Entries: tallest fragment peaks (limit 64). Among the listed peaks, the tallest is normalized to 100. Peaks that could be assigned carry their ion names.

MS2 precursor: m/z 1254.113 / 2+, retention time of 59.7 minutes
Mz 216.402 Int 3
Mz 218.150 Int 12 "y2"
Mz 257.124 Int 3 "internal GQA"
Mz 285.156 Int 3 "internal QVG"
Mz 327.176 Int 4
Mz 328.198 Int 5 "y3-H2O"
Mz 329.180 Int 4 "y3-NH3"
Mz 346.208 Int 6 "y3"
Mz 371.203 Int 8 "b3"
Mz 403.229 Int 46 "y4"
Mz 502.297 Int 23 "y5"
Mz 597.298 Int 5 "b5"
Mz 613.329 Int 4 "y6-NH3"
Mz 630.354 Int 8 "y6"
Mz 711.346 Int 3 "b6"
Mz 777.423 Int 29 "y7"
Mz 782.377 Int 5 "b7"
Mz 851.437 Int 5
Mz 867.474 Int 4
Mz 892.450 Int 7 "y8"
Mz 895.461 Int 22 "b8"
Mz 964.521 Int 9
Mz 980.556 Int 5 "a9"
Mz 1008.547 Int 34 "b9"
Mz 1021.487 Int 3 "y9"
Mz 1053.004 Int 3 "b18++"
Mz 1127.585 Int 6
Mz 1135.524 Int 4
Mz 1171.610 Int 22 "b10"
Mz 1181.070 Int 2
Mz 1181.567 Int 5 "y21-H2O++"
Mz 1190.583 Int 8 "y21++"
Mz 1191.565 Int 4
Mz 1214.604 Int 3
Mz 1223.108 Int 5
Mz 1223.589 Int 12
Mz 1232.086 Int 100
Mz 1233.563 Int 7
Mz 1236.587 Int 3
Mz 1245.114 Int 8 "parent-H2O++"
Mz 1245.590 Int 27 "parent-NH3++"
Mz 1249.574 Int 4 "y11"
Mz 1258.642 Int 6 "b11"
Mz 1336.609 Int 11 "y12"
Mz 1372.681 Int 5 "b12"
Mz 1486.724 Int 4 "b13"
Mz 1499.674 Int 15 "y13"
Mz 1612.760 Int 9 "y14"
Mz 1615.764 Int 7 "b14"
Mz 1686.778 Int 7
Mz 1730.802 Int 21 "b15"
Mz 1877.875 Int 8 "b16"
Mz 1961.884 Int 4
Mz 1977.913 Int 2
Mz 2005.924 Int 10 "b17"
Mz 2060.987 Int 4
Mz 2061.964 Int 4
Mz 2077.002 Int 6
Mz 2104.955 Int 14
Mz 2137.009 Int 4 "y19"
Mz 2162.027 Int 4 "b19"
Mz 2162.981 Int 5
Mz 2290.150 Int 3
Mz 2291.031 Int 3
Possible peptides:
1. (+26)-TSRPENAIIYSNNEDFQVGQAK (60%)

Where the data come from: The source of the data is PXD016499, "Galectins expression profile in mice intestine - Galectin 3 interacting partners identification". The sample was obtained from Mus musculus. Experimental condition: strain: C57BL/6; material: jejunum enterocytes. The enzyme used for digestion was trypsin. Fragmentation was done with HCD.